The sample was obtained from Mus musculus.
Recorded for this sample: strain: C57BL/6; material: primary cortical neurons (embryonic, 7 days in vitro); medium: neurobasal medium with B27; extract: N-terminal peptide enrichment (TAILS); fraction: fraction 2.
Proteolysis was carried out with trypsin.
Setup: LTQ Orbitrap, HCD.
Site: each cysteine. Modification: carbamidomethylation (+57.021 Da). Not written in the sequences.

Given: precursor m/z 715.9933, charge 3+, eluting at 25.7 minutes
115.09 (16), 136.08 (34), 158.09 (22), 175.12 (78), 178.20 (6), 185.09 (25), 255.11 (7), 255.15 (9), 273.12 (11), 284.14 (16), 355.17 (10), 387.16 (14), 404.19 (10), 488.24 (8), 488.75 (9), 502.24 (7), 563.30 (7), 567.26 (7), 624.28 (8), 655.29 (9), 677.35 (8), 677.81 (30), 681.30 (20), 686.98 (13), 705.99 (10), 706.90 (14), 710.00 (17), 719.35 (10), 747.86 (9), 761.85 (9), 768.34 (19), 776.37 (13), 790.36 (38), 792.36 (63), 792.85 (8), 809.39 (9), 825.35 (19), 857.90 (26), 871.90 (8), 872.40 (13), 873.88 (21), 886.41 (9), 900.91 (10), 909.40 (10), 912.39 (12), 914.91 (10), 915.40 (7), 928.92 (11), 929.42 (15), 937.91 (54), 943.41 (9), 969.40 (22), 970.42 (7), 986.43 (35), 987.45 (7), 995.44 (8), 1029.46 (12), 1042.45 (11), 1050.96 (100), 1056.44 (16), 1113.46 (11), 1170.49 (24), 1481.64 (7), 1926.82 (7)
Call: SR(+28.03)GAYGGDR(+28.03)GGSGSGSGGYGGDR
Match probability: 90%
Chemical formula: C85H132N32O34
Calculated mass: 2144.9584 Da
Cleavages seen: 19 of 22
Observed mass: 2144.958 Da
Order not shown by the fragments: S1-R2
Peak annotations: 175.12 is y1, 404.19 is y4, 567.26 is y5, 284.14 is y5(2+), 624.28 is y6, 681.30 is y7, 768.34 is y8, 825.35 is y9, 912.39 is y10, 969.40 is y11, 1056.44 is y12, 1113.46 is y13, 1170.49 is y14, 677.81 is y15(2+), 873.88 is y19(2+), 909.40 is y20(2+), 937.91 is y21(2+), 563.30 is b5, 677.35 is b7, 792.36 is b8, 488.75 is b9(2+), 761.85 is b17(2+), 790.36 is b18(2+), 871.90 is b19(2+), 928.92 is b21(2+), 986.43 is b22(2+), 158.09 is y1-NH3, 273.12 is y2-NH3, 387.16 is y4-NH3, 255.15 is b2-NH3, 710.00 is p-H2O(3+), 136.08 is immonium Y, 872.40 is b19(2+) iso1, 929.42 is b21(2+) iso1